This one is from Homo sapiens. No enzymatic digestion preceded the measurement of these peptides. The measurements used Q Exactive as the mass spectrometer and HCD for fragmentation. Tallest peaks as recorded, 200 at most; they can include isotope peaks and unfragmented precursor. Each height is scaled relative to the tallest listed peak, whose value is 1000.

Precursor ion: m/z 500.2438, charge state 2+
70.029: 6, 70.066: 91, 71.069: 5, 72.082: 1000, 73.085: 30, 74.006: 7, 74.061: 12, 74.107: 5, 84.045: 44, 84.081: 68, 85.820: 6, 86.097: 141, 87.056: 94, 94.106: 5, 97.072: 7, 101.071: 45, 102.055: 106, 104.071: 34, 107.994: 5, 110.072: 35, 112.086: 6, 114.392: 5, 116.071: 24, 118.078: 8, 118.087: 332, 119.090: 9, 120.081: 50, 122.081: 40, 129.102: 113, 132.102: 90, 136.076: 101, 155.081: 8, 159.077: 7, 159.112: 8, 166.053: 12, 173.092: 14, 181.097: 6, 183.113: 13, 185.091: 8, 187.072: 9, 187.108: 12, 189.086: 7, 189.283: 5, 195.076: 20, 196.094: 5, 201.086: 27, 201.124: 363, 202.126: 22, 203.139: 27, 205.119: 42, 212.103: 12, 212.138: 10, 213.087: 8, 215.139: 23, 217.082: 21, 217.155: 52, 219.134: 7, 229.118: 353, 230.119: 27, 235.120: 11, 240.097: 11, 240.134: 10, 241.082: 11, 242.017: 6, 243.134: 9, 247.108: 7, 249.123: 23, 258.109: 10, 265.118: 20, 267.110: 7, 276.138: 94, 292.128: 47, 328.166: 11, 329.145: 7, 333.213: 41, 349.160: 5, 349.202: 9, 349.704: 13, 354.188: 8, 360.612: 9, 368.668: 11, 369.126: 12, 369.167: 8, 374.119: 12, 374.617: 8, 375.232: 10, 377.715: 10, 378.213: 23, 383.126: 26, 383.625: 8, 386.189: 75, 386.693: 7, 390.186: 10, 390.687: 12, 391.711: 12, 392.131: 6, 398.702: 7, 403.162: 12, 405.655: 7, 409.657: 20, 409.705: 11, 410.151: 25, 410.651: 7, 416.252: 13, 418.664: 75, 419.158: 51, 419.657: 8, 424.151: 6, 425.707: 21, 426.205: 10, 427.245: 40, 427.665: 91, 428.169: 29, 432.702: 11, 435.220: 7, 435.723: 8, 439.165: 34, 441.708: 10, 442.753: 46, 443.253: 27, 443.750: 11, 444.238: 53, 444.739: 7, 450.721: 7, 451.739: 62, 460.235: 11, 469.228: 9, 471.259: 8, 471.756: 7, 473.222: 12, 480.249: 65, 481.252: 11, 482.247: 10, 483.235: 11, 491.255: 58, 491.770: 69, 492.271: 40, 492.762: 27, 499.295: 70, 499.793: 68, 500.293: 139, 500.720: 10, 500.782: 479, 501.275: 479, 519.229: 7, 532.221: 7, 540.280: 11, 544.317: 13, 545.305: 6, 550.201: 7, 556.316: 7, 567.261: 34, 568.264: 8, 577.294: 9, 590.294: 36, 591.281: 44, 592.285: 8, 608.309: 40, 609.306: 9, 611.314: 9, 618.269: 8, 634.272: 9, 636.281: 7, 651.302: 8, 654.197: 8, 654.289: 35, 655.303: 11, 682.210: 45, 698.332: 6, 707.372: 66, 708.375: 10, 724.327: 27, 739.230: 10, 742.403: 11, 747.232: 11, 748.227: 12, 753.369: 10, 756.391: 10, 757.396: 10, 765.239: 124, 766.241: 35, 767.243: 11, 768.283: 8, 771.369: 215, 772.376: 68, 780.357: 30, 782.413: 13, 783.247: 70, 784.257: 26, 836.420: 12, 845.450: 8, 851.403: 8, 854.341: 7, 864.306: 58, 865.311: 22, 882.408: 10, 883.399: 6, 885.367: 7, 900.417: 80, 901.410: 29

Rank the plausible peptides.
VEYQM[Oxidation]KSV
Estimated confidence: very strong

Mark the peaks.
72.082 -> immonium V; 73.085 -> immonium V iso1; 84.045 -> immonium E-H2O; 84.081 -> immonium K-NH3; 101.071 -> immonium Q; 102.055 -> immonium E; 118.087 -> y1; 119.090 -> y1 iso1; 136.076 -> immonium Y; 187.108 -> y2-H2O; 201.124 -> a2; 202.126 -> a2 iso1; 205.119 -> y2; 229.118 -> b2; 276.138 -> int. M[Oxidation]K; 292.128 -> int. YQ; 333.213 -> y3; 354.188 -> y6-CH4SO++; 386.189 -> y6++; 386.693 -> y6++ iso1; 416.252 -> y4-CH4SO; 432.702 -> b7-H2O++; 439.165 -> int. YQM[Oxidation]; 441.708 -> b7++; 480.249 -> y4; 481.252 -> y4 iso1; 567.261 -> int. YQM[Oxidation]K; 568.264 -> int. YQM[Oxidation]K iso1; 590.294 -> y5-H2O; 591.281 -> y5-NH3; 592.285 -> y5-NH3 iso1; 608.309 -> y5; 609.306 -> y5 iso1; 707.372 -> y6-CH4SO; 708.375 -> y6-CH4SO iso1; 753.369 -> y6-H2O; 771.369 -> y6; 772.376 -> y6 iso1; 836.420 -> y7-CH4SO; 882.408 -> b7; 883.399 -> y7-NH3; 900.417 -> y7